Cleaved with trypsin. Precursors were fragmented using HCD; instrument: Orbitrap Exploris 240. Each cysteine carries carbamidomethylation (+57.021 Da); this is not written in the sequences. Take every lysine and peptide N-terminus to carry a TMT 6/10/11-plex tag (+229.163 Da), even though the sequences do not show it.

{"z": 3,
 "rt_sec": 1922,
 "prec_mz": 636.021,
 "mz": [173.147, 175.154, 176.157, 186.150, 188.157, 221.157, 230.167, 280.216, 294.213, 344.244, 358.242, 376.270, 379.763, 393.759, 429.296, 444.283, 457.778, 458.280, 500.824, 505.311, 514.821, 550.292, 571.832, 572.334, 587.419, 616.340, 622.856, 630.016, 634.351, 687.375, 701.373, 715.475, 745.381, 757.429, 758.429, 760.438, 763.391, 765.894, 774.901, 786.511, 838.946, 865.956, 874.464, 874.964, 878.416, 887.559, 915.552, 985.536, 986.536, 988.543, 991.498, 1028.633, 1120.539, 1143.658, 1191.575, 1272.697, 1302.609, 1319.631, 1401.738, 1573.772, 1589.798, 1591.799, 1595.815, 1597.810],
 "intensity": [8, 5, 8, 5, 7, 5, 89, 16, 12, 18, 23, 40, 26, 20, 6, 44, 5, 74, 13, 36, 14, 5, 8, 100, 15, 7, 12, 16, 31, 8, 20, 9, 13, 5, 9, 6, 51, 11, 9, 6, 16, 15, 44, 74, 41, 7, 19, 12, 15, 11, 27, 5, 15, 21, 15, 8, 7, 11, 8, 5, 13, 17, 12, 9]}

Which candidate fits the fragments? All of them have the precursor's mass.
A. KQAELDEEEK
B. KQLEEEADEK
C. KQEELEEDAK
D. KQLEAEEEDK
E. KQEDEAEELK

Answer: A
The number of matched b and y ions is 25 for A, 11 for B, 8 for C, 11 for D and 8 for E.

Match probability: 0.99
What each peak is:
376.27,y1
505.31,y2
634.35,y3
763.39,y4
878.42,y5
991.50,y6
1120.54,y7
1191.58,y8
1319.63,y9
587.42,b1
294.21,b1 2+
715.48,b2
358.24,b2 2+
786.51,b3
393.76,b3 2+
915.55,b4
458.28,b4 2+
1028.63,b5
514.82,b5 2+
1143.66,b6
572.33,b6 2+
1272.70,b7
1401.74,b8
701.37,b8 2+
765.89,b9 2+
616.34,y3-H2O
745.38,y4-H2O
1302.61,y9-NH3
887.56,a4
630.02,p-H2O 3+
230.17,cleaved tag